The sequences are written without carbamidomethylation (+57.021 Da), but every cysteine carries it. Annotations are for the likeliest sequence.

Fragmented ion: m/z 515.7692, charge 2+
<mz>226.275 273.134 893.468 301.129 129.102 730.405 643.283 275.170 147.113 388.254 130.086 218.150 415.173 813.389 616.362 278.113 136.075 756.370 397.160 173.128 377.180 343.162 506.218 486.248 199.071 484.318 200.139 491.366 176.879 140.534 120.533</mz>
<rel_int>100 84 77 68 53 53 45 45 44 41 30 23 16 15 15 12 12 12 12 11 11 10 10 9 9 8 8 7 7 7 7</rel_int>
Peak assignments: [(129.102, "y1-H2O"), (130.086, "y1-NH3"), (136.075, "imm(Y)"), (147.113, "y1"), (200.139, "y2-H2O"), (218.150, "y2"), (273.134, "a2"), (275.170, "y3"), (278.113, "YN internal"), (301.129, "b2"), (343.162, "NVE internal"), (377.180, "YNV internal"), (388.254, "y4"), (397.160, "b3-H2O"), (415.173, "b3"), (616.362, "y6"), (643.283, "b5"), (730.405, "y7"), (756.370, "b6"), (813.389, "b7"), (893.468, "y8")]
Match: HYNVELGAK
Certainty: confident
Chemical formula: C46H71N13O14
Theoretical neutral mass: 1029.5243 Da
Bond coverage: 7 of 8
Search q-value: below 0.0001
Species: Chlamydomonas reinhardtii
Order not fixed by the main ion series: V4-E5

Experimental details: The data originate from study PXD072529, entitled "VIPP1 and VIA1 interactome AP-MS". The study covers Synechocystis sp. PCC 6803 and Chlamydomonas reinhardtii. Sample details: extract: co-immunoprecipitation eluate, in-gel trypsin digest. The protease here was trypsin. Which fragmentation method? HCD.